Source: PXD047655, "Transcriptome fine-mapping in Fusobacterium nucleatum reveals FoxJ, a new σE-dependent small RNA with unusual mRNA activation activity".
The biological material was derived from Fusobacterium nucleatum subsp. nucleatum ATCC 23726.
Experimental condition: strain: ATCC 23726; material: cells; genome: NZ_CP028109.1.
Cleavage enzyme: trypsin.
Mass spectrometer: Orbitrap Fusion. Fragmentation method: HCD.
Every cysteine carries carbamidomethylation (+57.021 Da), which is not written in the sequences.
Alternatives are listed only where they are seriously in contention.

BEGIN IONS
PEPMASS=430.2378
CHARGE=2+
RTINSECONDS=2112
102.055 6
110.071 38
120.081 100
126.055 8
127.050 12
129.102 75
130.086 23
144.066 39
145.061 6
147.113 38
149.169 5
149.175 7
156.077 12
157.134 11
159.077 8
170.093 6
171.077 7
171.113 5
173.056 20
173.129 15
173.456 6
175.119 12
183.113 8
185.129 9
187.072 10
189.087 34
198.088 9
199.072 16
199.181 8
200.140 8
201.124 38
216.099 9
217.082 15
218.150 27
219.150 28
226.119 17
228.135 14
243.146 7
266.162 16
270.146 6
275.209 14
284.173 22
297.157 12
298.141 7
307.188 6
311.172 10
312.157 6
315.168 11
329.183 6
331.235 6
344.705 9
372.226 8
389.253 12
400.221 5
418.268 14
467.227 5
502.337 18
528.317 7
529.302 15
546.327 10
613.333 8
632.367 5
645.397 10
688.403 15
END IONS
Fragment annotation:
* 147.113 = y1 +K
* 284.173 = y2 +H
* 613.333 = y5 +DTI
* 129.102 = y1-H2O
* 130.086 = y1-NH3
* 266.162 = y2-H2O
* 219.150 = a2
* 467.227 = internal DTIH
* 110.071 = H immonium
* 120.081 = F immonium
Candidate: FVDTIHK (confidence 0.85) / anything else (confidence 0.15)
Chemical formula: C40H62N10O11
Calculated mass: 858.4600 Da
Cleavages seen: 3 of 6
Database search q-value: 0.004
Protein: ABC transporter, substrate-binding protein (HMPREF0397_1686, D5REQ1)
Residues: 249-255